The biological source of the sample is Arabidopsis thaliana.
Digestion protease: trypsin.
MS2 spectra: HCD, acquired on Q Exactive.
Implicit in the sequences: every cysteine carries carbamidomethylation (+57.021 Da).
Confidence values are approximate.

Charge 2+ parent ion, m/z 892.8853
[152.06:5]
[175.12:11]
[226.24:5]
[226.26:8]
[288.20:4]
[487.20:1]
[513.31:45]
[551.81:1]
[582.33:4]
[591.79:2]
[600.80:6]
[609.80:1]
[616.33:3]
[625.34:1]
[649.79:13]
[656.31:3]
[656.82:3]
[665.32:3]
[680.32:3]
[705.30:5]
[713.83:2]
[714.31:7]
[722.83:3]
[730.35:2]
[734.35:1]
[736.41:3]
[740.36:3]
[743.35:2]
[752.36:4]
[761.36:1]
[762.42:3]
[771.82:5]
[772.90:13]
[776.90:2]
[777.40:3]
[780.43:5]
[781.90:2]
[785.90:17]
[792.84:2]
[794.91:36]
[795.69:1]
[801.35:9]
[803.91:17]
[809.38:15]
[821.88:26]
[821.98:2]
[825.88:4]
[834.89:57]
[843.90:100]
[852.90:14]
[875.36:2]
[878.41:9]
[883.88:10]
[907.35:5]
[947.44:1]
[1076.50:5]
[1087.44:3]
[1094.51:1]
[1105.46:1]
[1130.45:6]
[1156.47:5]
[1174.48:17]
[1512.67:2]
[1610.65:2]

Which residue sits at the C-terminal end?
R = arginine.

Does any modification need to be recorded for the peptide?
Yes, record phosphorylation on S7 and phosphorylation on S10.

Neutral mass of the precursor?
First m/z − 1.00728, then × 2: 1783.756 Da.

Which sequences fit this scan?
* IEDEPRS(ph)PTS(ph)PQLR (0.99)

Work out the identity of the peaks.
175.12: y1, 288.20: y2, 487.20: b4, 513.31: y4, 582.33: y5-H3PO4, 600.80: y10-H3PO4^2, 649.79: y10^2, 665.32: y11-H3PO4^2, 680.32: y5, 705.30: y11-H2O^2, 714.31: y11^2, 722.83: y12-H3PO4^2, 740.36: b6, 771.82: y12^2, 780.43: y7-H3PO4, 809.38: b7-H3PO4, 843.90: p-H3PO4^2, 878.41: y7, 883.88: p-H2O^2, 907.35: b7, 947.44: y8-H3PO4, 1087.44: b9-H2O, 1105.46: b9, 1174.48: b10-H3PO4, 1512.67: b13-H3PO4, 1610.65: b13